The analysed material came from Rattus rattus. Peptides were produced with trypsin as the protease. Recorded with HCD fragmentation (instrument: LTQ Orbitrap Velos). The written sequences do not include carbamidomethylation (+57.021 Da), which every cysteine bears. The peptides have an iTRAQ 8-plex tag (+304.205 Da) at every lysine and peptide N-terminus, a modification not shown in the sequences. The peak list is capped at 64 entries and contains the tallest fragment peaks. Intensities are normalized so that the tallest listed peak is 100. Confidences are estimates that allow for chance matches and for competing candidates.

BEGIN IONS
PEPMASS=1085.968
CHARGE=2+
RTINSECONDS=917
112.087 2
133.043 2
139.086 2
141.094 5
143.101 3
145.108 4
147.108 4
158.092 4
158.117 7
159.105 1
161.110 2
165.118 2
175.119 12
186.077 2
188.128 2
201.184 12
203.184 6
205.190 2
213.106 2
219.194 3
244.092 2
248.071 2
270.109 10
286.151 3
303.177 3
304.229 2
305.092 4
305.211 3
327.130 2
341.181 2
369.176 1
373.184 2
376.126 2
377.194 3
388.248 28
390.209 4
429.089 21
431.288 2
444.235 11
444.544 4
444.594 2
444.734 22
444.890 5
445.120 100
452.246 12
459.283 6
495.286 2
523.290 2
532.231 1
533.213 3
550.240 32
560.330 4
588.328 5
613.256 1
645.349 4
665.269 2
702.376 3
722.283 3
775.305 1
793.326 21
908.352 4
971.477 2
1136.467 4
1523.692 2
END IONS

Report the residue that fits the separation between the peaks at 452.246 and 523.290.
The interval measures 71.044 and matches alanine (A), residue mass 71.037.

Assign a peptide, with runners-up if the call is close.
#1 M(ox)AEGGPGDVEDAGDCSGAR 0.99

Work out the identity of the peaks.
112.087 -> imm. R-NH3, 133.043 -> imm. C(cam), 158.092 -> y1-NH3, 175.119 -> y1, 244.092 -> internal EGG, 270.109 -> internal PGD, 286.151 -> y3-NH3, 303.177 -> y3, 305.092 -> internal CSG, 305.211 -> tag ion, 327.130 -> internal GPGD, 369.176 -> internal PGDV, 373.184 -> y4-NH3, 376.126 -> internal CSGA, 390.209 -> y4, 452.246 -> b1, 459.283 -> b2-CH4SO, 495.286 -> a2, 523.290 -> b2, 532.231 -> y5-H2O, 533.213 -> y5-NH3, 550.240 -> y5, 588.328 -> b3-CH4SO, 613.256 -> internal PGDVED, 645.349 -> b4-CH4SO, 665.269 -> y6, 702.376 -> b5-CH4SO, 722.283 -> y7, 775.305 -> y8-H2O, 793.326 -> y8, 908.352 -> y9, 971.477 -> b8-CH4SO, 1136.467 -> y11

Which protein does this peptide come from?
Armadillo repeat-containing X-linked protein 3 (Armcx3, Q5XID7, Rattus norvegicus), residues 38 to 56.

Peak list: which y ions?
y1, y3, y4, y5, y6, y7, y8, y9 and y11.